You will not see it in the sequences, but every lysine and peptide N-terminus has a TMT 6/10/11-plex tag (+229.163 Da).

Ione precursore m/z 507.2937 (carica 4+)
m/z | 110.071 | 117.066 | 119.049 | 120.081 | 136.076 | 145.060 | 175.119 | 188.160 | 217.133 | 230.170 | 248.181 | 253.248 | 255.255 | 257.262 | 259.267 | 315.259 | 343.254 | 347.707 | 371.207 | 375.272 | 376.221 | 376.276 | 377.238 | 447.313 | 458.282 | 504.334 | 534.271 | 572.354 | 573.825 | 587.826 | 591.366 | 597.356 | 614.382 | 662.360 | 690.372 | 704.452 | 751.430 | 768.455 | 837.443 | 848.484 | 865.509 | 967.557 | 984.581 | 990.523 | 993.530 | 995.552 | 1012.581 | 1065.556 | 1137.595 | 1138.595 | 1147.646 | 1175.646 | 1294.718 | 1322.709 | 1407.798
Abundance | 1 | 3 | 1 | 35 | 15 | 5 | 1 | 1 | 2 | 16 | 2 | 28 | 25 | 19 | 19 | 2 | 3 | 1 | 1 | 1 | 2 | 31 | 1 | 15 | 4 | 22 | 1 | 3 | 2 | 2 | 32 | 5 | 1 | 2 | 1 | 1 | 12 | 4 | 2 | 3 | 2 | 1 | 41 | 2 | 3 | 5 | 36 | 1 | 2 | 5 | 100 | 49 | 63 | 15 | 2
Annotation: 376.276 (y1 +K), 447.313 (y2 +A), 504.334 (y3 +G), 591.366 (y4 +S), 704.452 (y5 +I), 343.254 (b1 +L), 458.282 (b2 +D), 614.382 (b3 +R), 768.455 (b5 +PG), 865.509 (b6 +P), 1012.581 (b7 +F), 1175.646 (b8 +Y), 1322.709 (b9 +F), 597.356 (b3-NH3), 347.707 (b4-NH3 2+), 751.430 (b5-NH3), 376.221 (b5-NH3 2+), 848.484 (b6-NH3), 995.552 (b7-NH3), 315.259 (a1), 984.581 (a7), 1147.646 (a8), 1294.718 (a9), 117.066 (internal-SG-CO), 145.060 (internal-SG), 120.081 (immonium F), 136.076 (immonium Y), 230.170 (whole tag)
Leading candidate: LDRPGPFYFISGAK
Certainty: almost certain
Alternative assignments: none found
Formula: C91[13C]8H150N20[15N]2O23 | Monoisotopic mass: 2025.1453 Da | Cleavages seen: 12 of 13 | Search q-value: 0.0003 | Protein match: Phytocyanin domain-containing protein (KIW84_051134, A0A9D4WNC8) | Location: 101-114 | Residues whose order the peaks leave open: P4-G5

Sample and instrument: Species sampled: Lathyrus oleraceus subsp. oleraceus. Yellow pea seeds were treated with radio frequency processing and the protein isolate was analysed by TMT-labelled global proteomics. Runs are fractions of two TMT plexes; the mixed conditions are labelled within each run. Digest: trypsin. Note that the instrument was Q Exactive.